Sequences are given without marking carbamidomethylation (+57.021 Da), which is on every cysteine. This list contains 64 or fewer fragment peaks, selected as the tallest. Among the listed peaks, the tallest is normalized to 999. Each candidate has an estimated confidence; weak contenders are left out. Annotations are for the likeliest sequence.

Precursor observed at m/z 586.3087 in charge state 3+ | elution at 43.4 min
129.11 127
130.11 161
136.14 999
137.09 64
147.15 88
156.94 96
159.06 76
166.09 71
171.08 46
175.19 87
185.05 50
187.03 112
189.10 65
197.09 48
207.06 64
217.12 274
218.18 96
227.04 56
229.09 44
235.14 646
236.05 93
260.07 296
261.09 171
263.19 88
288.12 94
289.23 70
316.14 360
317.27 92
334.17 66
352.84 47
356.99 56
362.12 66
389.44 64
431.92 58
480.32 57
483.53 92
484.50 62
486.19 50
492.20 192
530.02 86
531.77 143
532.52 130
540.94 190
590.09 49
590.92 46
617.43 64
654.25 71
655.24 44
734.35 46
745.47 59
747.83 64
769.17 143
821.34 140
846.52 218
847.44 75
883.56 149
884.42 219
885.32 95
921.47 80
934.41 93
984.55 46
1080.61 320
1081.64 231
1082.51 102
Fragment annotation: 147.15 -> y1 +K, 389.44 -> y3 +EI, 617.43 -> y5 +VE, 745.47 -> y7 +AG, 846.52 -> y8 +T, 492.20 -> y9^2 +H, 1080.61 -> y10 +P, 540.94 -> y10^2, 747.83 -> y14^2, 263.19 -> b2 +VY, 129.11 -> y1-H2O, 130.11 -> y1-NH3, 483.53 -> y9-H2O^2, 531.77 -> y10-H2O^2, 235.14 -> a2, 260.07 -> y2 or y4^2, 136.14 -> imm. Y, 847.44 -> y8 13C, 1081.64 -> y10 13C
Assignment: VYSEVVPHTAGVEEIK
Match confidence: 99%
Theoretical neutral mass: 1755.9043 Da | Precursor error: -0.0 ppm | Intensity explained: 50% | Protein: GMP synthase [glutamine-hydrolyzing] (guaA, A0QSV0)

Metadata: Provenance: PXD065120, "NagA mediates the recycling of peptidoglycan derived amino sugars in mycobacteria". The sample under study is from Mycolicibacterium smegmatis. Sample details: material: whole cells; medium: Middlebrook 7H9; time: mid-exponential phase (OD600 0.8); genotype: nagA deletion mutant. The peptides come from proteins digested with trypsin. The instrument in this experiment was Orbitrap Fusion. Fragment masses are of low resolution, good to about 0.5 m/z.